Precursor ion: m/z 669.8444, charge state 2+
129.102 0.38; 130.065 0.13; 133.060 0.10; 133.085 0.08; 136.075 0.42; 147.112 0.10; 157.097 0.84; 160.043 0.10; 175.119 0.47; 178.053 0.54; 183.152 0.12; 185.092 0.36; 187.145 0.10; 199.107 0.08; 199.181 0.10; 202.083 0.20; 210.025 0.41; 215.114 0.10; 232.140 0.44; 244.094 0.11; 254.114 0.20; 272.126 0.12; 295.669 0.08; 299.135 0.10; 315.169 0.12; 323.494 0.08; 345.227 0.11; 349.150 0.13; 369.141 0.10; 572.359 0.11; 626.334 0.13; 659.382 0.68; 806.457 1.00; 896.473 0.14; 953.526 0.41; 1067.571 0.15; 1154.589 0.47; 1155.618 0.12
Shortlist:
- SPSNFFSNLLGR | very strong
Chemical formula: C60H91N17O18 | Monoisotopic mass: 1337.6728 Da | Mass error: +1.1 ppm | Bonds covered: 10 of 11
Assignments: {"y7": 806.457, "a2": 157.097, "y6": 659.382, "y1": 175.119, "y10": 1154.589, "y2": 232.140, "y8": 953.526, "b2": 185.092, "int SN": 202.083, "b3-H2O": 254.114, "y9": 1067.571, "int SNF": 349.150, "y11^2": 626.334, "int SNL": 315.169, "b3": 272.126, "y5": 572.359, "y3": 345.227, "b4-NH3": 369.141, "int PSN": 299.135, "y2-NH3": 215.114}

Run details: The sample derives from Dictyostelium discoideum. Conditions of this sample: strain: AX3; genotype: wild type; treatment: immunoprecipitation with anti-O-Ser-fucose antibody; extract: anti-FOS immunoprecipitate. Proteins were digested with trypsin. Run on Q Exactive Plus, fragmented with HCD.